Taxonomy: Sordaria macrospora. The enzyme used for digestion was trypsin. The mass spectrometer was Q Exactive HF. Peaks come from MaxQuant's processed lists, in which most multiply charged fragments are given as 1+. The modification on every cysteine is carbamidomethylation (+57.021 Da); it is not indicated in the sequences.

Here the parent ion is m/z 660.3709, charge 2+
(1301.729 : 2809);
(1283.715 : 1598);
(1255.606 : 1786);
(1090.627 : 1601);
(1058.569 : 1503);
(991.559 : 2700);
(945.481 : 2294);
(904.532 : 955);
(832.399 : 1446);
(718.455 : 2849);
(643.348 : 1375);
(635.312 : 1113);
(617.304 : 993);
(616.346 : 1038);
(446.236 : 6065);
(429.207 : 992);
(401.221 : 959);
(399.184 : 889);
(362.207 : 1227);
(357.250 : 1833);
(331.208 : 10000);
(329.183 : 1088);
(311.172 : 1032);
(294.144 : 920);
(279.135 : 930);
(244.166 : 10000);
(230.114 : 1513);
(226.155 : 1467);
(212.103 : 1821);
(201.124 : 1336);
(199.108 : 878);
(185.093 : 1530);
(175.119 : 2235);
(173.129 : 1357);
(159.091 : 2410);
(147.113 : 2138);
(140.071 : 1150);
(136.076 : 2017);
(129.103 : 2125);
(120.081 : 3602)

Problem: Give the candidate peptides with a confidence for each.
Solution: QTVSWTFLLPK
Confidence: 99%
Other contenders: none close

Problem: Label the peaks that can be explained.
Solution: 120.081 imm(F), 129.103 y1-H2O, 147.113 y1, 159.091 imm(W), 173.129 int TV-CO, 201.124 int TV, 212.103 b2-H2O, 226.155 y2-H2O, 230.114 b2, 244.166 y2, 311.172 b3-H2O, 329.183 b3, 357.250 y3, 362.207 int TFL, 399.184 b4-NH3, 718.455 y6, 832.399 b7-H2O, 904.532 y7, 945.481 b8-H2O, 991.559 y8, 1058.569 b9-H2O, 1090.627 y9